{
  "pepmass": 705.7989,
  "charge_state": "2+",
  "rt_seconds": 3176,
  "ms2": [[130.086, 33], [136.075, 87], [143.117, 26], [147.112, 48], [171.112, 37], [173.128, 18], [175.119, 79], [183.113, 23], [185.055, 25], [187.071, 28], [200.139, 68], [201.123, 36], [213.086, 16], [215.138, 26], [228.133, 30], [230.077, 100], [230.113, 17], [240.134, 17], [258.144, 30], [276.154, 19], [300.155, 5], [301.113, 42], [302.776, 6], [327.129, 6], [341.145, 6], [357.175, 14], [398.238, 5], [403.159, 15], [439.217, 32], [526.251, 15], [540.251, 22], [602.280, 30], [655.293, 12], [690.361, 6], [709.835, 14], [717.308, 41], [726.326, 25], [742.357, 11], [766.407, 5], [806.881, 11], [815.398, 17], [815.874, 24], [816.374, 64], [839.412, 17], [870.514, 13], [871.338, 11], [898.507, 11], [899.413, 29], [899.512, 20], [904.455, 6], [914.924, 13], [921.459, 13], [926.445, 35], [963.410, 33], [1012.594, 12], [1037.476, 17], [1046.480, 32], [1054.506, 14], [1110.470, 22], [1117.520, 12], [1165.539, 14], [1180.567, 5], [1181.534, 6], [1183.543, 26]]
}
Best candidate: DNAFM[Oxidation]VDYYEK
Match confidence: confident
Could also be: none in contention
Modified residues: oxidation on M5
Elemental formula: C63H87N13O22S
Theoretical neutral mass: 1409.5809 Da
Precursor mass error: +1.6 ppm
Matched intensity: 42%
Bond coverage: 9 of 10
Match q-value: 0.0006
Residues whose order the peaks leave open: D1-N2
Annotation:
130.086: y1-NH3
136.075: Y immonium
147.112: y1
230.077: b2
258.144: y2-H2O
276.154: y2
301.113: b3
439.217: y3
602.280: y4
717.308: y5
816.374: y6
899.413: y7-CH4SO
963.410: y7
1046.480: y8-CH4SO
1110.470: y8
1117.520: y9-CH4SO

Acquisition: Sample conditions: organism: Homo sapiens (ancient); material: dental calculus; extract: demineralized, SP3 protein extraction. The digestion used trypsin. What were the spectra measured on? Q Exactive.